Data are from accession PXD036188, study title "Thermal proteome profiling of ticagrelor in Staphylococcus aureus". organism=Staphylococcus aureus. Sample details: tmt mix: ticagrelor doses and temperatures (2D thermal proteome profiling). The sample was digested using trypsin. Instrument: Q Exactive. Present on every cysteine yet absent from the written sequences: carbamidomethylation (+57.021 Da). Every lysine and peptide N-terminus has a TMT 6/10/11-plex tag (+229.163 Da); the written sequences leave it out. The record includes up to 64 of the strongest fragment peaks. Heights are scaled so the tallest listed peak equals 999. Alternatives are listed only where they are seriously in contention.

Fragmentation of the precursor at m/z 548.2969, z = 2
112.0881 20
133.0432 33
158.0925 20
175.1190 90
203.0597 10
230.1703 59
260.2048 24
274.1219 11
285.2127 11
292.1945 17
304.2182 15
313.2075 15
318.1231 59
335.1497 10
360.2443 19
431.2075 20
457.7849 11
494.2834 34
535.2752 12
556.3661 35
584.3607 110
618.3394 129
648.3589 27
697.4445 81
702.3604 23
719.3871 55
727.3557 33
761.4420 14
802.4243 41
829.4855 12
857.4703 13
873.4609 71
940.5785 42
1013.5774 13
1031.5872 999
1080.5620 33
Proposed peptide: M[Oxidation]TGILCR
Match probability: 99%
Next best: n/a
Modified residues: oxidation on M1; Elemental formula: C42[13C]4H83N12[15N]O13S2; Error: +1.2 ppm; Explained intensity: 35%; Backbone bonds with an ion: 6 of 6; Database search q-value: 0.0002; Taxon: Staphylococcus aureus; Order not fixed by the main ion series: none
Peak annotations:
112.0881	R-NH3 immonium
133.0432	C(cam) immonium
158.0925	y1-NH3
175.1190	y1
230.1703	tag ion
318.1231	y2-NH3
335.1497	y2
431.2075	y3-NH3
535.2752	b3
584.3607	b4-CH4SO
618.3394	y5
648.3589	b4
697.4445	b5-CH4SO
702.3604	y6-NH3
719.3871	y6
761.4420	b5
857.4703	b6-CH4SO